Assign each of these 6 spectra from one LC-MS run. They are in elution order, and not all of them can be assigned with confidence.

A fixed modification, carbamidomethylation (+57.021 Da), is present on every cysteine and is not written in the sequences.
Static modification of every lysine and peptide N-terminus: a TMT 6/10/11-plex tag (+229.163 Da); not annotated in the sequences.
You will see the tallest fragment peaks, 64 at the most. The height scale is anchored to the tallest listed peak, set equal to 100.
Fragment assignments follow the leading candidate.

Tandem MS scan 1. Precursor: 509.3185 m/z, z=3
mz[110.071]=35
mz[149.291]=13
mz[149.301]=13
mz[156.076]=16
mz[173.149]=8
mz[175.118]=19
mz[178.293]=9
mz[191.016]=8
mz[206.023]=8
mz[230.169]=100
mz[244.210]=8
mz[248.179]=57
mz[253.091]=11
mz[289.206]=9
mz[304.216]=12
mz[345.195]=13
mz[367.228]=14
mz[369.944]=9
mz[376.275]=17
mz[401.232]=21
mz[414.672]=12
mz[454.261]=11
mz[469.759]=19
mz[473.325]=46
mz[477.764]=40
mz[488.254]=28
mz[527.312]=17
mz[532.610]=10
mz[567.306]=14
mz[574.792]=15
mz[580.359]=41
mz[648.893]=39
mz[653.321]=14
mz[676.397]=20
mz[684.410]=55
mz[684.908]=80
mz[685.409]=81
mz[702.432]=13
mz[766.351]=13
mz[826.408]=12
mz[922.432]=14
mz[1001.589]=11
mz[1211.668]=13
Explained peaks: -
Suggested sequence: unknown

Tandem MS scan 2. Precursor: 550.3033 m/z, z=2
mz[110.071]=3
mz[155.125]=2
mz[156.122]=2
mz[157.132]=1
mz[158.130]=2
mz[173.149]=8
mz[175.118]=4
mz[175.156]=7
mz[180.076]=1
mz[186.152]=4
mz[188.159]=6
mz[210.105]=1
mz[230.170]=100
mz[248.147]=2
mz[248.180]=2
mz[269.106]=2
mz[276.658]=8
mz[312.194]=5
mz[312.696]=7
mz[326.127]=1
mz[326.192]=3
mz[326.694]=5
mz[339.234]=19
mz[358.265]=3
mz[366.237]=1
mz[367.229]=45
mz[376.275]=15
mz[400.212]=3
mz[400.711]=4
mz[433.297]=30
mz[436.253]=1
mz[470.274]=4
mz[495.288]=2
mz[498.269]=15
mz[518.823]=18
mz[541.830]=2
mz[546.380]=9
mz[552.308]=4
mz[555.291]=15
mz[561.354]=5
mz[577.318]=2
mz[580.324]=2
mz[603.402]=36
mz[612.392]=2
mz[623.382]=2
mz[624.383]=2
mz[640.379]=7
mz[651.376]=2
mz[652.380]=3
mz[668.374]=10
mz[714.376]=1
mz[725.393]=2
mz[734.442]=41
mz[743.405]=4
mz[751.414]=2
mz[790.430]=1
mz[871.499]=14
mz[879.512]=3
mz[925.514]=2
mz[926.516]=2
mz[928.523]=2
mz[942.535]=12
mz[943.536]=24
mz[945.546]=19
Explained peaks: -
Suggested sequence: no reliable match

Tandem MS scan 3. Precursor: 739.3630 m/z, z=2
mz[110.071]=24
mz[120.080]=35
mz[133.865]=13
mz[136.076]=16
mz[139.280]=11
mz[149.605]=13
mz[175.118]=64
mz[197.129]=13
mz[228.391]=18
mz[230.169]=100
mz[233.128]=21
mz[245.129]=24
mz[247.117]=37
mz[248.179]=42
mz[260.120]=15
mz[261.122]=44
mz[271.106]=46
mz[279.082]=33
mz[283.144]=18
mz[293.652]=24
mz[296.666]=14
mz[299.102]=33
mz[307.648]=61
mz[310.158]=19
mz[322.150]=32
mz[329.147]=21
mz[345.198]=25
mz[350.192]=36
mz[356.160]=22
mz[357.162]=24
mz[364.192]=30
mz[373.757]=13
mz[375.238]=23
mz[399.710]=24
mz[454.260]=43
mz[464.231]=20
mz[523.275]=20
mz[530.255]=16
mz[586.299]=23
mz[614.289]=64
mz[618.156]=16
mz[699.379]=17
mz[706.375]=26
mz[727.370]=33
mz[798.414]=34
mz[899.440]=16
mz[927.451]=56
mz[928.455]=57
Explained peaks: -
Suggested sequence: no peptide assigned

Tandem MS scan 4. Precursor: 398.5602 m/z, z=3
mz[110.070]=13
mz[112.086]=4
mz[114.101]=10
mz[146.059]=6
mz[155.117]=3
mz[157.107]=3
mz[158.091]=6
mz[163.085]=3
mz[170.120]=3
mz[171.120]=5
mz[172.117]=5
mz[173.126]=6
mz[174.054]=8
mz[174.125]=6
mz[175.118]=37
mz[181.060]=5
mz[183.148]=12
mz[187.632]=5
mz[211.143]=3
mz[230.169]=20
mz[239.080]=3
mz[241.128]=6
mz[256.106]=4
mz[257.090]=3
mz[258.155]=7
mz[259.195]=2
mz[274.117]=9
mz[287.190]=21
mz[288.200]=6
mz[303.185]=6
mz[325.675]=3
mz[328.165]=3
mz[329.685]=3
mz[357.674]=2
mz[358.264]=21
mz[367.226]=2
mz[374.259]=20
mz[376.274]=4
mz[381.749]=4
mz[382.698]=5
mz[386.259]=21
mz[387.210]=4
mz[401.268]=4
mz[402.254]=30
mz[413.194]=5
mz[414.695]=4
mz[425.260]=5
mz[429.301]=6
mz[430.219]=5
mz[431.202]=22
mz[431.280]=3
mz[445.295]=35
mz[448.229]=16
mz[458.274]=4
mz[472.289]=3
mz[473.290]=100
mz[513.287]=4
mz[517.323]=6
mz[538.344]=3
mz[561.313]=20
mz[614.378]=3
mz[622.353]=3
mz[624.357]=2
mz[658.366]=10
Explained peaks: -
Suggested sequence: no reliable match

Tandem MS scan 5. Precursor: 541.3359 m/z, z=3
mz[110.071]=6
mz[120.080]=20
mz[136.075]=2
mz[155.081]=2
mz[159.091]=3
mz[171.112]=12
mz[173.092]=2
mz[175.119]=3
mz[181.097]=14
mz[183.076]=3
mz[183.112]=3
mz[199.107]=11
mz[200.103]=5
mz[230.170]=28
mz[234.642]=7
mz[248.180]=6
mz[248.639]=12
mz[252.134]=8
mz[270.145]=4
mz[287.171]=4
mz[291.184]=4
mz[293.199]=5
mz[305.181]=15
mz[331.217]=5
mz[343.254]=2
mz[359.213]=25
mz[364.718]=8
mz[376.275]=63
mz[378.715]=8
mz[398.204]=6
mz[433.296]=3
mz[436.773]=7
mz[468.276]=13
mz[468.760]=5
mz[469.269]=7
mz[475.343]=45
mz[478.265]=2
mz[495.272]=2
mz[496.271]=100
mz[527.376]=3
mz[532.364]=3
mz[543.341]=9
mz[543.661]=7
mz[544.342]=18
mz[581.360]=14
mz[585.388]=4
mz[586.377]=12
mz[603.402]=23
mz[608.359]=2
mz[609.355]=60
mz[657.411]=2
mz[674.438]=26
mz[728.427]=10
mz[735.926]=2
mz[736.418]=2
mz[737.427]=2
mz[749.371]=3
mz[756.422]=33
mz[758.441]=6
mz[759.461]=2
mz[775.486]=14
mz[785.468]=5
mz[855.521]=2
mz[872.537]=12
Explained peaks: -
Suggested sequence: unidentified

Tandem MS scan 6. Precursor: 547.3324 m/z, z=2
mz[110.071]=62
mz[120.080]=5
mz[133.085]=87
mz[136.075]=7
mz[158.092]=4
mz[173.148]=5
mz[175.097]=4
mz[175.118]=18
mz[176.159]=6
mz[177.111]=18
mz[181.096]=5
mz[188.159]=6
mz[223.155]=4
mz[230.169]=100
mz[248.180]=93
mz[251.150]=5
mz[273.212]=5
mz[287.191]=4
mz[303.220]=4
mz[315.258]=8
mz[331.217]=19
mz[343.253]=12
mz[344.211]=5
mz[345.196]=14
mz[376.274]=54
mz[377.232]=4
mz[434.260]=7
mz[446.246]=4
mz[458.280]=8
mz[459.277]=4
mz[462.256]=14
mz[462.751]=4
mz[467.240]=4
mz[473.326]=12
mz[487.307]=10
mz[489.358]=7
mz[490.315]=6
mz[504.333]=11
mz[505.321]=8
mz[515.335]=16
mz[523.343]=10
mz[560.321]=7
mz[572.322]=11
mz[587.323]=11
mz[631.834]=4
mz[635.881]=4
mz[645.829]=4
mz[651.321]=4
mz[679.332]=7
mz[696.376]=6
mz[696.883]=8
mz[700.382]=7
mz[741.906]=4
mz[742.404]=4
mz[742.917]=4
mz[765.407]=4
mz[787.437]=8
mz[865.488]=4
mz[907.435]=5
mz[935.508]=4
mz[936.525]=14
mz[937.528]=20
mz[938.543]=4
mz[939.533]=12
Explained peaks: -
Suggested sequence: unassigned

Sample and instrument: Organisms in this study: Homo sapiens and Mus musculus. Sample conditions: method: TMT isobaric labelling, high pH reversed-phase fractionation, nanoLC-MS/MS DDA; fraction: fraction 3. Cleaved with trypsin. Precursors were fragmented using HCD.